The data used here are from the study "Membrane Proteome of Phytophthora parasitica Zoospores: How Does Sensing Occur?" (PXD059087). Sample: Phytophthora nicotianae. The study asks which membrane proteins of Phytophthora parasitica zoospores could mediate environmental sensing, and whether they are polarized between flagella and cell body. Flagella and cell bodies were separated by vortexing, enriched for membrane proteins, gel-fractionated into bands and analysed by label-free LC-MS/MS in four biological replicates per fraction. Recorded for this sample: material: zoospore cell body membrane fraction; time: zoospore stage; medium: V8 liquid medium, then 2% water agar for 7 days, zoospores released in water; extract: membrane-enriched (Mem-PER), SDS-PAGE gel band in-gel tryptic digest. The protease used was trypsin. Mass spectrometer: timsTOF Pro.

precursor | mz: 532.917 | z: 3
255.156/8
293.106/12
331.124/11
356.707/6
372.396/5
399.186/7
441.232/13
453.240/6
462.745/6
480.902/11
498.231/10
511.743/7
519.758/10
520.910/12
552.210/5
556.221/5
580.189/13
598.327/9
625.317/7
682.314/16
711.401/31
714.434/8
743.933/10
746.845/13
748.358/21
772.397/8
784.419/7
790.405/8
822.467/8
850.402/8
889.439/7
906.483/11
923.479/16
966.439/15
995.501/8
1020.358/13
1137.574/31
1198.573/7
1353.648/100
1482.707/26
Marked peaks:
711.40	y5
923.48	y7 +PD
519.76	y8(2+) +D
1137.57	y9 +V
1353.65	y11 +SE
331.12	b3 +NES
453.24	y7-H2O(2+)
Matches: {"NESEVDPDWRPPR": "99%"}
Molecular formula: C68H101N21O24
Bond coverage: 6 of 12
Order not fixed by the main ion series: N1-E2, P7-D8, W9-R13